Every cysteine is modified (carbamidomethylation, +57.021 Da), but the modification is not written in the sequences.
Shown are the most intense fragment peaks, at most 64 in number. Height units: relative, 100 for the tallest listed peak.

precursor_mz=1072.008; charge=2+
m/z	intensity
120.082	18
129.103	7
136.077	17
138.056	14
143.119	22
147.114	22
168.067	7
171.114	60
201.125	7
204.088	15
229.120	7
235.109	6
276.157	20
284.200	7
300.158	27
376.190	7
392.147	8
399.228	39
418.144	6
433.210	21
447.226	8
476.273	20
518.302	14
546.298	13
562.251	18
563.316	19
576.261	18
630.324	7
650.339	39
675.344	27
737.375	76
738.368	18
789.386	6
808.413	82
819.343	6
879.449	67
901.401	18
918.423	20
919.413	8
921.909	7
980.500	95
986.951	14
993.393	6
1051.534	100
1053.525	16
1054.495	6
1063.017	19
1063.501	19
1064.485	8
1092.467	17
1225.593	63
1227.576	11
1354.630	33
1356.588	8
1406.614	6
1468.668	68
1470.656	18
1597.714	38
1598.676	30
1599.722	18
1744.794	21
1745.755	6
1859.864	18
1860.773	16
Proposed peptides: {"VALDFEQ[Deamidated]EMATVASSSSLEK": "90%"}
Modifications: deamidation on Q7; Elemental formula: C91H147N21O36S; Calculated monoisotopic mass: 2142.0038 Da; Share of listed intensity explained: 51%; Bond coverage: 13 of 19; Source protein: POTE ankyrin domain family member F (POTEF, A5A3E0); Taxon: Homo sapiens; Measured neutral mass: 2142.001 Da
Peak identities:
120.082	18	imm(F)
129.103	7	y1-H2O
136.077	17	?
138.056	14	?
143.119	22	a2
147.114	22	y1
168.067	7	?
171.114	60	b2
201.125	7	int TV
204.088	15	?
229.120	7	int LD
235.109	6	?
276.157	20	y2
284.200	7	b3
300.158	27	int ALD
376.190	7	int LDF
392.147	8	int DFE
399.228	39	b4
418.144	6	?
433.210	21	?
447.226	8	int ALDF
476.273	20	y4
518.302	14	a5
546.298	13	b5
562.251	18	?
563.316	19	y5
576.261	18	?
630.324	7	?
650.339	39	y6
675.344	27	b6
737.375	76	y7
738.368	18	?
789.386	6	?
808.413	82	y8
819.343	6	?
879.449	67	?
901.401	18	?
918.423	20	?
919.413	8	?
921.909	7	y17-NH3^2
980.500	95	?
986.951	14	y18^2
993.393	6	?
1051.534	100	?
1053.525	16	?
1054.495	6	?
1063.017	19	parent-H2O^2
1063.501	19	parent-NH3^2
1064.485	8	b9
1092.467	17	?
1225.593	63	?
1227.576	11	?
1354.630	33	?
1356.588	8	?
1406.614	6	?
1468.668	68	y14
1470.656	18	?
1597.714	38	y15
1598.676	30	?
1599.722	18	?
1744.794	21	y16
1745.755	6	?
1859.864	18	y17
1860.773	16	?

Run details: Source species: Homo sapiens. The sample: material: prostate tissue (FFPE radical prostatectomy); extract: whole cell protein extract, SAX fractionated; method: Super-SILAC spike-in reference, Q Exactive. Acquired with HCD fragmentation.